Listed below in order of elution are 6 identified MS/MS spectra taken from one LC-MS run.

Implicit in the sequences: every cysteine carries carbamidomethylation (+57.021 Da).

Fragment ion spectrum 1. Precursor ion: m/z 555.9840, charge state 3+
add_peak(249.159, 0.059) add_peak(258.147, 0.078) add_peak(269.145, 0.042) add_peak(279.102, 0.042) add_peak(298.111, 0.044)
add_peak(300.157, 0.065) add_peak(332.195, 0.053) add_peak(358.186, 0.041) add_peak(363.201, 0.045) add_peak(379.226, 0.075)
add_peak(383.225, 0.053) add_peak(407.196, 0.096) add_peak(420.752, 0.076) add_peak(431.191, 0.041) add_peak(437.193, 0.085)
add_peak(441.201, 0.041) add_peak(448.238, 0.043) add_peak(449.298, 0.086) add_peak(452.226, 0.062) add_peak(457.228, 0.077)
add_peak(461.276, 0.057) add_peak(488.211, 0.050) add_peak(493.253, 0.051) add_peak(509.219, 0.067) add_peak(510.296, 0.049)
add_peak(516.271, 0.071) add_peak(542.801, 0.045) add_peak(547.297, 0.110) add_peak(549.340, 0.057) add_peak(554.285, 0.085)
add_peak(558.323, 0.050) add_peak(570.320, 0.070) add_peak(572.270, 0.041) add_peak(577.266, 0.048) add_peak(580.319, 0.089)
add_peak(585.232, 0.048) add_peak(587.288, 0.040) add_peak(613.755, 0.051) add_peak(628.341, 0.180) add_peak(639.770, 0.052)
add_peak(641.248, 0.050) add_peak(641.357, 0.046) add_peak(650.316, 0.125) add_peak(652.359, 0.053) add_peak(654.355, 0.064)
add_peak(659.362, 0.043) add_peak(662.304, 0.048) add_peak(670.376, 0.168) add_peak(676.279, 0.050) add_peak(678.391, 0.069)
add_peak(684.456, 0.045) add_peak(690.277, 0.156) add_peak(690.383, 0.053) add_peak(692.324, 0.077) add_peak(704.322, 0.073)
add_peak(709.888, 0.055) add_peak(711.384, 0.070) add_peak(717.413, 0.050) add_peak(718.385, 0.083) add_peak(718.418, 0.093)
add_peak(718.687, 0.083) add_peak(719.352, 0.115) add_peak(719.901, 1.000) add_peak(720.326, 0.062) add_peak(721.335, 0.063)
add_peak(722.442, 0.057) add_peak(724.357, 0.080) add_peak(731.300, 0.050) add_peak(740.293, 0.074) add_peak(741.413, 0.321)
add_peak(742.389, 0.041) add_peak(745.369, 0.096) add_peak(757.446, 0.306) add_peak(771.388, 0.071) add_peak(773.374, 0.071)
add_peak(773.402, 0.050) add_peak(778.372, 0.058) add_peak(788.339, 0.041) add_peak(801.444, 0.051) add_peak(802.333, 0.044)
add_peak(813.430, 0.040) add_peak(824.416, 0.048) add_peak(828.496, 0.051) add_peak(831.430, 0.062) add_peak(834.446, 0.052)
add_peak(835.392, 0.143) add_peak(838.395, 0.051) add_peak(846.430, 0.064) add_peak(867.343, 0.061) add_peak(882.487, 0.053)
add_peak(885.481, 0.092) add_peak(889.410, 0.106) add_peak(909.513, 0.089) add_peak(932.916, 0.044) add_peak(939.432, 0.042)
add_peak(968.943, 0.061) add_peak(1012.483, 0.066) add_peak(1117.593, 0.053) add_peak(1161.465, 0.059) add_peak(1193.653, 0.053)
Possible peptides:
1. KEEVLAAPAPIVAETK (probable, 90%)
Monoisotopic mass: 1664.9349 Da; Backbone bonds with an ion: 7 of 15; Precursor neutral mass: 1664.930 Da
Assigned peaks: 741.413 -> b7, 757.446 -> y7, 670.376 -> b6, 909.513 -> b9, 258.147 -> b2, 379.226 -> y7^2, 709.888 -> b14^2, 652.359 -> b6-18, 828.496 -> y8, 448.238 -> y4

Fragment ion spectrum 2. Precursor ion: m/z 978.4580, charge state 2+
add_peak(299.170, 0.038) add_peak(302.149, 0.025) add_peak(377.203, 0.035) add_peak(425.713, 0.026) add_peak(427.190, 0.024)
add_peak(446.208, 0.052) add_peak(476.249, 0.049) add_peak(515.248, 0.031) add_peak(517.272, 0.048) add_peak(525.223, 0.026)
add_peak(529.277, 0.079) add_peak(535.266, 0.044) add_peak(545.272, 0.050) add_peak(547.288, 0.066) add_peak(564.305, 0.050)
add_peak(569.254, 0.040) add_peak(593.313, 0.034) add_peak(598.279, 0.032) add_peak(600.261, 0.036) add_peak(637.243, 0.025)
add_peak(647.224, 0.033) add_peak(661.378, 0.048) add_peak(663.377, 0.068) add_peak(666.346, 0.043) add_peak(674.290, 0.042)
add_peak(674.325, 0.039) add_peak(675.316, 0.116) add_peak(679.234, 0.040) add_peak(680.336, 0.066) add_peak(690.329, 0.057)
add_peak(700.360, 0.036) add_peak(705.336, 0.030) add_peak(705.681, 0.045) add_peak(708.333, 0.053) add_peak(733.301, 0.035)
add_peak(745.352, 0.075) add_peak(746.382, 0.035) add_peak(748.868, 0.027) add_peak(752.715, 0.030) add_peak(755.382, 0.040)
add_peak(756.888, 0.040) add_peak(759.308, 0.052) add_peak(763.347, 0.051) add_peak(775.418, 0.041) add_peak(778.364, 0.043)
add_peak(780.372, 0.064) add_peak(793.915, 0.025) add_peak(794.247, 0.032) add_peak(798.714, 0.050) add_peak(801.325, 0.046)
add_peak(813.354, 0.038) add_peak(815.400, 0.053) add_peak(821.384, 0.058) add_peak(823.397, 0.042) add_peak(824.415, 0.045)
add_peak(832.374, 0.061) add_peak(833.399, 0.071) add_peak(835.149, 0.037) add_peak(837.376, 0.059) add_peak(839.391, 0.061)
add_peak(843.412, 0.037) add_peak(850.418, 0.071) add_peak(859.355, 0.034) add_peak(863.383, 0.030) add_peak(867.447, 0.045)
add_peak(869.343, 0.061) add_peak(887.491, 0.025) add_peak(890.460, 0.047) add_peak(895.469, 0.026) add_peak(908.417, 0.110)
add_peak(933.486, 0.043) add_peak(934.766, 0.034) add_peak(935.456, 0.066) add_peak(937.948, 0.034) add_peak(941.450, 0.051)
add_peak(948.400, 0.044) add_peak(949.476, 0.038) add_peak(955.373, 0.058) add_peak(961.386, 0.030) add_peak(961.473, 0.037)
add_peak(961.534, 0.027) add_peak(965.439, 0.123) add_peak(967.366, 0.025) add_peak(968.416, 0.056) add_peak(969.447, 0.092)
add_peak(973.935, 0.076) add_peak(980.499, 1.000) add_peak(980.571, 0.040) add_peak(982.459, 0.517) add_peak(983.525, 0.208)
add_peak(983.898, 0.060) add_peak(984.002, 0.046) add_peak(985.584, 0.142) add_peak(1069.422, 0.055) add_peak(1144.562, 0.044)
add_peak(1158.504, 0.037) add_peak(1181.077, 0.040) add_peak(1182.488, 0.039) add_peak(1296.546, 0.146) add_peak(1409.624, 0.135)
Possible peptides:
1. IFNTAINLNSGDSSNM[Oxidation]NK (probable, 90%)
Monoisotopic mass: 1954.9055 Da; Backbone bonds with an ion: 6 of 17; Precursor neutral mass: 1954.901 Da
Assigned peaks: 983.525 -> b9-18, 1296.546 -> y12, 1409.624 -> y13, 969.447 -> p-18^2, 529.277 -> b5-18, 547.288 -> b5, 839.391 -> y16-18^2, 955.373 -> y9, 1069.422 -> y10, 476.249 -> b4, 1182.488 -> y11, 887.491 -> b8

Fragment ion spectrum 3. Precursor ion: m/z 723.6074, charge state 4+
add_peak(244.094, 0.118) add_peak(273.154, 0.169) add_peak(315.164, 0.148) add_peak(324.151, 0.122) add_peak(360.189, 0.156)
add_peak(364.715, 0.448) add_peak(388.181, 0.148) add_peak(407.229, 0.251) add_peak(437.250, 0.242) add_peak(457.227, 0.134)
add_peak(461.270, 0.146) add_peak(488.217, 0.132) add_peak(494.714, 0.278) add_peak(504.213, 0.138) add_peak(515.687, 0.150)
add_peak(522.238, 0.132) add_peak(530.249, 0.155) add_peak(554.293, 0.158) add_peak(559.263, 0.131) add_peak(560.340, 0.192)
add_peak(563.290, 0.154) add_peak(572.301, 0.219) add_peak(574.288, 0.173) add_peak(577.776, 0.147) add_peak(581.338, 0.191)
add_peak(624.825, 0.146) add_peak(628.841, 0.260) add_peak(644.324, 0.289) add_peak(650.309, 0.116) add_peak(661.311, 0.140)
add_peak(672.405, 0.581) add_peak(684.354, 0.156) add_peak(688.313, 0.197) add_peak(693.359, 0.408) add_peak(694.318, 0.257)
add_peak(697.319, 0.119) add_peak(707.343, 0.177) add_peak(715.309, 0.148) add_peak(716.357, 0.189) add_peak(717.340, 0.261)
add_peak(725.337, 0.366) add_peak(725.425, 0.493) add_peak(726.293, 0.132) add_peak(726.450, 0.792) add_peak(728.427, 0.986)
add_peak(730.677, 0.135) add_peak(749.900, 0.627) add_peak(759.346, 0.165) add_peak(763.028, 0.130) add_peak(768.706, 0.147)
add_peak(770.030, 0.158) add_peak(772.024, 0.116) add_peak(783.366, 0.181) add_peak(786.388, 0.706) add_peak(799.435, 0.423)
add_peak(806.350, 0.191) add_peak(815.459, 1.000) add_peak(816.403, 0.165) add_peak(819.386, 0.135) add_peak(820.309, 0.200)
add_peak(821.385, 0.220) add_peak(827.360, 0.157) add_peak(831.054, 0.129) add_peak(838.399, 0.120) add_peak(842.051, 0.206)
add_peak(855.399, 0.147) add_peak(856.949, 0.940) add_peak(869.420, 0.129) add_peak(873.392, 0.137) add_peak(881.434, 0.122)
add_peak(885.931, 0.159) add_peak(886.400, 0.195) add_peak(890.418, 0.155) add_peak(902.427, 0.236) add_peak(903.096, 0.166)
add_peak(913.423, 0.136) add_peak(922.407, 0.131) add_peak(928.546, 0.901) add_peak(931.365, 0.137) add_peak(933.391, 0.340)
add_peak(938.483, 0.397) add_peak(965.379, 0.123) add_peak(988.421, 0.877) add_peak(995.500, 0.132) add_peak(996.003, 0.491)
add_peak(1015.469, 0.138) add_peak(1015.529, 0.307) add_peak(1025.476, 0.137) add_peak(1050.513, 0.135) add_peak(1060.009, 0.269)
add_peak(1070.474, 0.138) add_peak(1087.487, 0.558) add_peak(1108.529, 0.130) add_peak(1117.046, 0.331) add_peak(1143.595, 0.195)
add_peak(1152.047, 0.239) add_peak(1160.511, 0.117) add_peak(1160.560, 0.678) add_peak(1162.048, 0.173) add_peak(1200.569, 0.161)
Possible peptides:
1. ALSSGGVSNENYDVIEIQTKPHDYVR (confident, 99%)
Monoisotopic mass: 2890.4097 Da; Backbone bonds with an ion: 14 of 25; Precursor neutral mass: 2890.400 Da
Assigned peaks: 856.949 -> y14^2, 786.388 -> y6, 1160.560 -> y19^2, 749.900 -> y12^2, 799.435 -> y13^2, 693.359 -> y11^2, 938.483 -> y15^2, 1117.046 -> y18^2, 1015.529 -> y8, 628.841 -> y10^2, 437.250 -> y3, 1152.047 -> y19-17^2, 902.427 -> b10, 572.301 -> b7, 1143.595 -> y9, 1162.048 -> b22-17^2, 903.096 -> y24^3, 554.293 -> b7-18, 684.354 -> y11-18^2, 563.290 -> y9-18^2, 457.227 -> int. DVIE, 995.500 -> y16^2, 1108.529 -> y18-17^2

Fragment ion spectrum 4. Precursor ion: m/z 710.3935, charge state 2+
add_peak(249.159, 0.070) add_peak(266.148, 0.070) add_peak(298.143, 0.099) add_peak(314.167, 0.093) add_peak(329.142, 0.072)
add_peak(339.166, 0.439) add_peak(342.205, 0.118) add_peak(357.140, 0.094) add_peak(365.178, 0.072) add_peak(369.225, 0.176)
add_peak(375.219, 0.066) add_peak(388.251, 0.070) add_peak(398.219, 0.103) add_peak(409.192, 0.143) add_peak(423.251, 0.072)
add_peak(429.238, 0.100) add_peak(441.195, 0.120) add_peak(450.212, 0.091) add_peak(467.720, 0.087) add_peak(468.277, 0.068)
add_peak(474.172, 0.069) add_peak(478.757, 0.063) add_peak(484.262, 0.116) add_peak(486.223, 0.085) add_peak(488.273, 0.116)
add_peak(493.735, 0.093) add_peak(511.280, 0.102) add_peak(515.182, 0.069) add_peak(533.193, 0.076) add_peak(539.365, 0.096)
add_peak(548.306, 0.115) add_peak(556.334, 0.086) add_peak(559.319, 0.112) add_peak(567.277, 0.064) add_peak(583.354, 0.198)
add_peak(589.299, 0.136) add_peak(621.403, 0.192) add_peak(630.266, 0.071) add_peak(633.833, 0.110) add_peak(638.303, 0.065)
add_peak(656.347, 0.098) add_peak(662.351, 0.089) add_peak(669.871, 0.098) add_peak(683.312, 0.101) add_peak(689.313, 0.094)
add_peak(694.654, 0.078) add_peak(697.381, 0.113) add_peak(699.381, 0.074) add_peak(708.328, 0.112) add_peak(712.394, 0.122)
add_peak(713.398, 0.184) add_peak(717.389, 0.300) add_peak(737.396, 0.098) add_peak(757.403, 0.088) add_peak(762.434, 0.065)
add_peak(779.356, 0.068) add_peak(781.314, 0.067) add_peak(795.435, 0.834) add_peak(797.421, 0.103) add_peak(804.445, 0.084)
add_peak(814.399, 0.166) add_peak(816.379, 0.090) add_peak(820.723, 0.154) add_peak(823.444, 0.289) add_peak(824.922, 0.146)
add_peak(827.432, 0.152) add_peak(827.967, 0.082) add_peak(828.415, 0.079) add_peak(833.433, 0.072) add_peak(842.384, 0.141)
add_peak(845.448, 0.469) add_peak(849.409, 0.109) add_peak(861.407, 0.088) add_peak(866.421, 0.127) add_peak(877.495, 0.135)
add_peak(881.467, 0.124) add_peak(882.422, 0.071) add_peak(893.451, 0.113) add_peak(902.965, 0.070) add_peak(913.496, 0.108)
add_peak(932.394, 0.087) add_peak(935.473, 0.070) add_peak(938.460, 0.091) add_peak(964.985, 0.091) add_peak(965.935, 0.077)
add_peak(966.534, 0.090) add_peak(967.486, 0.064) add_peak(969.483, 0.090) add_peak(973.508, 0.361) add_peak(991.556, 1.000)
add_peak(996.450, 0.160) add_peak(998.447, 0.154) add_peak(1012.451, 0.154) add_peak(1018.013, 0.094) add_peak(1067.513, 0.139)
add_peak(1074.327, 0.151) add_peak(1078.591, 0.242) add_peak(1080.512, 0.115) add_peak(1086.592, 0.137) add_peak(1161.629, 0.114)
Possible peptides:
1. LDLSPVPDTIPPR (probable, 90%)
Monoisotopic mass: 1418.7769 Da; Backbone bonds with an ion: 5 of 12; Precursor neutral mass: 1418.772 Da
Assigned peaks: 991.556 -> y9, 795.435 -> y7, 1078.591 -> y10, 583.354 -> y5, 369.225 -> y3, 877.495 -> y8-17, 342.205 -> b3, 398.219 -> y7^2, 429.238 -> b4

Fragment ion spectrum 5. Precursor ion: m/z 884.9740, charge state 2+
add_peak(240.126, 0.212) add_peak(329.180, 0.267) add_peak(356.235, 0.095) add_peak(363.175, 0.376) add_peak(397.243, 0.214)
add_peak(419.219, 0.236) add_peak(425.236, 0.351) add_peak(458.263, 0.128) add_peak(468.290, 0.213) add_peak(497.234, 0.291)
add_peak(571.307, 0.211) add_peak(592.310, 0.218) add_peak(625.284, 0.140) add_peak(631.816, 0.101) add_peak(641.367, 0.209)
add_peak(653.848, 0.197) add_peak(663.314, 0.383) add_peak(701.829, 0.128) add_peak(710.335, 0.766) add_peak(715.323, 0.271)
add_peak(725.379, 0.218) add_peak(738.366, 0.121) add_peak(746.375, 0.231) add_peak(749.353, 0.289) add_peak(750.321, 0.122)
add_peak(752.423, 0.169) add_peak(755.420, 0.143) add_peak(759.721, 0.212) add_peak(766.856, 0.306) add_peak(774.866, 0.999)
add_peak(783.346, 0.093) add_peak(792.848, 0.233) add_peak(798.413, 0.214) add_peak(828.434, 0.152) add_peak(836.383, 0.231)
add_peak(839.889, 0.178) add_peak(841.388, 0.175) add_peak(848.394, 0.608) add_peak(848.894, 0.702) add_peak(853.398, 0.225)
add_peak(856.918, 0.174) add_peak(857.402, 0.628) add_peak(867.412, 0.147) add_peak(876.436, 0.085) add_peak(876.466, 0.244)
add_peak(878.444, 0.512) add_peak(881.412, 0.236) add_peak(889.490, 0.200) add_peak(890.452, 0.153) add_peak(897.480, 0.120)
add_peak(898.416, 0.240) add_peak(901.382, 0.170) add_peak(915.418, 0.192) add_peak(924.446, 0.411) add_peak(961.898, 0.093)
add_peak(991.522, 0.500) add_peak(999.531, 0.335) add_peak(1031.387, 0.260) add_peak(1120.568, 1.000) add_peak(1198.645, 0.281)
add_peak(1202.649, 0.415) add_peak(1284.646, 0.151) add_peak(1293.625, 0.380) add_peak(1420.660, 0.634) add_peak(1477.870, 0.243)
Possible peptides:
1. QSLIESITVENSPPVR (probable, 90%)
Monoisotopic mass: 1767.9367 Da; Backbone bonds with an ion: 5 of 15; Precursor neutral mass: 1767.933 Da
Assigned peaks: 425.236 -> b4-17, 1198.645 -> y11, 329.180 -> b3, 876.466 -> p-17^2, 798.413 -> y7, 468.290 -> y4, 571.307 -> b5, 1284.646 -> b12-17, 897.480 -> y8

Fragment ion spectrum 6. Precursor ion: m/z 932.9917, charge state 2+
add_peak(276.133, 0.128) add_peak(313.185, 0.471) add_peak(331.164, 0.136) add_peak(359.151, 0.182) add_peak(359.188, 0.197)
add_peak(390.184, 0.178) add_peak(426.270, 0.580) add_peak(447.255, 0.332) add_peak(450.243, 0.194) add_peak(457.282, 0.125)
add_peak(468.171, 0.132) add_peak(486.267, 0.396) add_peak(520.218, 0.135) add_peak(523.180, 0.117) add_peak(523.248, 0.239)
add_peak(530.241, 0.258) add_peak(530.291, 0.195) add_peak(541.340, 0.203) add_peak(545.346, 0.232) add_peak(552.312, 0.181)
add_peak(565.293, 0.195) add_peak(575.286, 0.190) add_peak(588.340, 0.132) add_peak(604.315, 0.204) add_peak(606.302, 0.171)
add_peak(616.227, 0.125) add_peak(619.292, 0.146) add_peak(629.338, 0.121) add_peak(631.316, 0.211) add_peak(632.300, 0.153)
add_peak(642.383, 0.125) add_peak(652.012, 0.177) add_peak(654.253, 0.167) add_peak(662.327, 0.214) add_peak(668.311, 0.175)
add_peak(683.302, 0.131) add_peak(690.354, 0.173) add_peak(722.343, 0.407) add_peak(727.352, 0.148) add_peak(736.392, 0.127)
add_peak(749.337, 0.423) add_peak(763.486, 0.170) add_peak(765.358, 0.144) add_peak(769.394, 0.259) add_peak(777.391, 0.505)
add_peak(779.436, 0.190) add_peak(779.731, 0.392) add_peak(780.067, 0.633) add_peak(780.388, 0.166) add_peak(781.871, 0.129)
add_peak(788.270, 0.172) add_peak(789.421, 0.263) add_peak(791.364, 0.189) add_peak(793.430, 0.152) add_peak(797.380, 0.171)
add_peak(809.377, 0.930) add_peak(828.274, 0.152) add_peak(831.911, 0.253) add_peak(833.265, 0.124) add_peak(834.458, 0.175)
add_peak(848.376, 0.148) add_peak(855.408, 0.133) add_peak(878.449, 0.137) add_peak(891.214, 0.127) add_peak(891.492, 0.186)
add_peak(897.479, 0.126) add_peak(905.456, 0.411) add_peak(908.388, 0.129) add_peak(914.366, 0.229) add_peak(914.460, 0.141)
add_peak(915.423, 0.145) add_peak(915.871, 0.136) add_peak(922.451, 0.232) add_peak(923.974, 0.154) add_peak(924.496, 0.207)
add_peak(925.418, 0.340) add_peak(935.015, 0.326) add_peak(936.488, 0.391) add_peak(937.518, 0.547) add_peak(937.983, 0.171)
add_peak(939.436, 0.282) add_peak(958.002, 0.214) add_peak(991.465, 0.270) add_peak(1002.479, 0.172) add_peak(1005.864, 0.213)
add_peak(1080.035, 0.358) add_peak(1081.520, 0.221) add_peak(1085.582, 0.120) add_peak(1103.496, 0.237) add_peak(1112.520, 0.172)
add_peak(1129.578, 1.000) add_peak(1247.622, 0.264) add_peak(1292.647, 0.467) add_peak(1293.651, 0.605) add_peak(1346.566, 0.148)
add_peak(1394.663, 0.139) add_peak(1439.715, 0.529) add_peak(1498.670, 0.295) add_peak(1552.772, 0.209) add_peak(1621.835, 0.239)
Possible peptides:
1. AQILFYPNSVDVETIR (probable, 90%)
Monoisotopic mass: 1863.9731 Da; Backbone bonds with an ion: 5 of 15; Precursor neutral mass: 1863.969 Da
Assigned peaks: 1129.578 -> y10, 1293.651 -> y11 isotope, 426.270 -> b4, 1439.715 -> y12, 313.185 -> b3, 1292.647 -> y11, 1552.772 -> y13, 924.496 -> p-17^2, 565.293 -> y10^2, 923.974 -> p-18^2, 736.392 -> b6, 897.479 -> y15^2

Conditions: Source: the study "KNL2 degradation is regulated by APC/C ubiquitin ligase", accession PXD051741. The sample is from Arabidopsis thaliana. Sample conditions: extract: IgG bead affinity purification, in-gel tryptic digest. Protease used: trypsin. The experiment used maXis as its mass spectrometer.